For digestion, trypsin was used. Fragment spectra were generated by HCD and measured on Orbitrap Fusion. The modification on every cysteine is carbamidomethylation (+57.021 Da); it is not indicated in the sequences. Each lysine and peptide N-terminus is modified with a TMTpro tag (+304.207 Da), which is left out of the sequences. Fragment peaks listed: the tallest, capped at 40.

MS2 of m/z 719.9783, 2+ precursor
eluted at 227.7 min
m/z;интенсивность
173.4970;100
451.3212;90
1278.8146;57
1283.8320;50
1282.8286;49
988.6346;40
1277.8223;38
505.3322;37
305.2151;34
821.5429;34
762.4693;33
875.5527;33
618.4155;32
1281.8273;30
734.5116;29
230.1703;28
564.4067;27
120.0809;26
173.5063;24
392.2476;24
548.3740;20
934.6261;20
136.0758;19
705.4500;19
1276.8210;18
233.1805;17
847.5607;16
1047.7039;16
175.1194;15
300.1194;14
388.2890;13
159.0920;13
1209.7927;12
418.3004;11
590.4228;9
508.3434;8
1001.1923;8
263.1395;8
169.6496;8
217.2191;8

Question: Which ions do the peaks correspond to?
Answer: y1 = 451.32, y2 = 564.41, y4 = 734.51, y5 = 821.54, y6 = 934.63, y7 = 1047.70, b1 = 392.25, b2 = 505.33, b3 = 618.42, b4 = 705.45, b5 = 762.47, b6 = 875.55, b7 = 988.63, a3 = 590.42, a6 = 847.56, tag ion = 305.22

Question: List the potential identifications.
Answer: SLLSGLLK
Confidence in the match: fairly confident, 95%

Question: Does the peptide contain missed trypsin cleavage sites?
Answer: It has none.

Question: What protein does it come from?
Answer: RAC-alpha serine/threonine-protein kinase (Akt1, P31750), residues 378 to 385 (shared; other genes: 1).